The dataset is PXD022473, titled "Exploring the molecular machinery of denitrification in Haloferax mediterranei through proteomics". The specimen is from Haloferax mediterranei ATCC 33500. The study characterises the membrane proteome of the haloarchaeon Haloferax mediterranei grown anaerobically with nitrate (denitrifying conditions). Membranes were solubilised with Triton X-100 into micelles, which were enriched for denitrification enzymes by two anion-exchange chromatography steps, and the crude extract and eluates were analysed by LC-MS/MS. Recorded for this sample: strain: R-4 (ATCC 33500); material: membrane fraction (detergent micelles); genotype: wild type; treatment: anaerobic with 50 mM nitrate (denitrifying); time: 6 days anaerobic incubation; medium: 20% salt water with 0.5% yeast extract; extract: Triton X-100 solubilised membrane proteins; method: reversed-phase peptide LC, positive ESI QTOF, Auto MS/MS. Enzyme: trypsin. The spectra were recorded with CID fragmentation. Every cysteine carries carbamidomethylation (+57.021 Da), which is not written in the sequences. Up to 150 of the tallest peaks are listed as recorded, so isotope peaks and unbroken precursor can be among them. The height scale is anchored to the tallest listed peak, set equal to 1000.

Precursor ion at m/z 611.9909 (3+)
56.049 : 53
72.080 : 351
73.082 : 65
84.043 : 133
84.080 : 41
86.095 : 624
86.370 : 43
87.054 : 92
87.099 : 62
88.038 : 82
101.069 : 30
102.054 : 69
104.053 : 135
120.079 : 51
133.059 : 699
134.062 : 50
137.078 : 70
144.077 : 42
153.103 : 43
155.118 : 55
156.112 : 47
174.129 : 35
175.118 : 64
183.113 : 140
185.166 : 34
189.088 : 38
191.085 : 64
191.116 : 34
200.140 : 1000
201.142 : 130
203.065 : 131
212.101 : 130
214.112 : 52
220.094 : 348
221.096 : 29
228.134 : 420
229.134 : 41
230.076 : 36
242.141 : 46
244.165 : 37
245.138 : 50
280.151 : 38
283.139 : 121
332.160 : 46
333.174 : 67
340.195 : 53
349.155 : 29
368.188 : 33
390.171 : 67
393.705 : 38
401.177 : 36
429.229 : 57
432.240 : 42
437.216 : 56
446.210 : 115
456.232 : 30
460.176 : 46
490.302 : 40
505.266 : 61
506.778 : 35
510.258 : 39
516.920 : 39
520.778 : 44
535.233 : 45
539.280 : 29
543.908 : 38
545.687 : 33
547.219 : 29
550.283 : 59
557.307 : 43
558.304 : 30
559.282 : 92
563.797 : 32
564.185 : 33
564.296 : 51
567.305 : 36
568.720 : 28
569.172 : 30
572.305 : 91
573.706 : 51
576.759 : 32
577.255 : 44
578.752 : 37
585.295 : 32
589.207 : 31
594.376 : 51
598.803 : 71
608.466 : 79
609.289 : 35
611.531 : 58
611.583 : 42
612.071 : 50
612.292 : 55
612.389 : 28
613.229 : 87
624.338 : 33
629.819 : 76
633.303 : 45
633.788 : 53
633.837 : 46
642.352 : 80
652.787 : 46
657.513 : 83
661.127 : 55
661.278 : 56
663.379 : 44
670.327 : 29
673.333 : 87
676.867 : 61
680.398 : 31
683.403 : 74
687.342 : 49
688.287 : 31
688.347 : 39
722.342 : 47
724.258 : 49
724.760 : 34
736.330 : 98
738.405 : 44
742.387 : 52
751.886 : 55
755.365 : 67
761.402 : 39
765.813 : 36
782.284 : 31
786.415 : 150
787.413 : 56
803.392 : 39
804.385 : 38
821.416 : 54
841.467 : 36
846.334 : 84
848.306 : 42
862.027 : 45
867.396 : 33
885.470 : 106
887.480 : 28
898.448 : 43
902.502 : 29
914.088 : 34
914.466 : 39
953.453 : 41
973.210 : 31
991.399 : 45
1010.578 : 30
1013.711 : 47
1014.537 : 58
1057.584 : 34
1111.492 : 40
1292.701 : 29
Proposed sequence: NLPNAYIQVVK(+43.01)SMLSN
Chance of being right: 0.70
Neutral mass: 1832.951 Da
Ion assignments: Imm-V 72.080, Imm-V M+1 73.082, Imm-Q-NH3 84.043, Imm-L/I 86.095, a1 87.054, Imm-L/I M+1 87.099, Imm-Q 101.069, Imm-M 104.053, y1 133.059, y1 M+1 134.062, a2 200.140, a2 M+1 201.142, y2-NH3 203.065, int. PN 212.101, y2 220.094, y2 M+1 221.096, b2 228.134, int. PNA 283.139, int. SML 332.160, y3 333.174, y4-H2O 446.210, b5 510.258, int. PNAYI 559.282, y10-H2O++ 572.305, b11-NH3++ 633.837, b11++ 642.352, b6 673.333, b12-H2O++ 676.867, int. PNAYIQ 687.342, int. PNAYIQ M+1 688.347, y6 722.342, b13-H2O++ 742.387, b7 786.415, b7 M+1 787.413, y7-H2O 803.392, y7-NH3 804.385, y7 821.416, b8 914.466